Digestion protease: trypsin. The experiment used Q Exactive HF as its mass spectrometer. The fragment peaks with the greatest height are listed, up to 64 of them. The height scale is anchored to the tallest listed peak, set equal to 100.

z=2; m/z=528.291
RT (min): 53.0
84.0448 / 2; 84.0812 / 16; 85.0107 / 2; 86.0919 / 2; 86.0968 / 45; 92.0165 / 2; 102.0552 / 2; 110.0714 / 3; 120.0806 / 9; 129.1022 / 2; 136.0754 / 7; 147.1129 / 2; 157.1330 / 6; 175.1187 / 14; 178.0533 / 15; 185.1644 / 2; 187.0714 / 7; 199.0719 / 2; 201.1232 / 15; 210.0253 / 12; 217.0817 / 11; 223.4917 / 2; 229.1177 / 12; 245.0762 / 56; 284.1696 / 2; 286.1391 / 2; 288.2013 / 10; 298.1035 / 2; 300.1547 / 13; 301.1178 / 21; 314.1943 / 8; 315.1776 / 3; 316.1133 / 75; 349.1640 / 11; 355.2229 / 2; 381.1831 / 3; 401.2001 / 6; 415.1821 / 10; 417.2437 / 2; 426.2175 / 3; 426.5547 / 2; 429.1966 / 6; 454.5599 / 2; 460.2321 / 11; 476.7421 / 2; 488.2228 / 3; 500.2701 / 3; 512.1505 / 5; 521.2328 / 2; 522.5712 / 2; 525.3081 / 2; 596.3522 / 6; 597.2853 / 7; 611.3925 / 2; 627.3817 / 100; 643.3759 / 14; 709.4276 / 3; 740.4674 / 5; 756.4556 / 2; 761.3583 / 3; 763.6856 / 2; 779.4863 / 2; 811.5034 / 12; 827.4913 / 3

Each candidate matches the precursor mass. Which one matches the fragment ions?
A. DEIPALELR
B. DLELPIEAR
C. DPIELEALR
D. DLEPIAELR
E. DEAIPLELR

E.

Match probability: 0.99
Interpreted peaks: 84.0448 imm E-H2O | 86.0968 imm L/I | 102.0552 imm E | 175.1187 y1 | 217.0817 a2 | 245.0762 b2 | 288.2013 y2 | 298.1035 b3-H2O | 314.1943 y5^2 | 316.1133 b3 | 401.2001 a4 | 417.2437 y3 | 429.1966 b4 | 627.3817 y5 | 740.4674 y6 | 811.5034 y7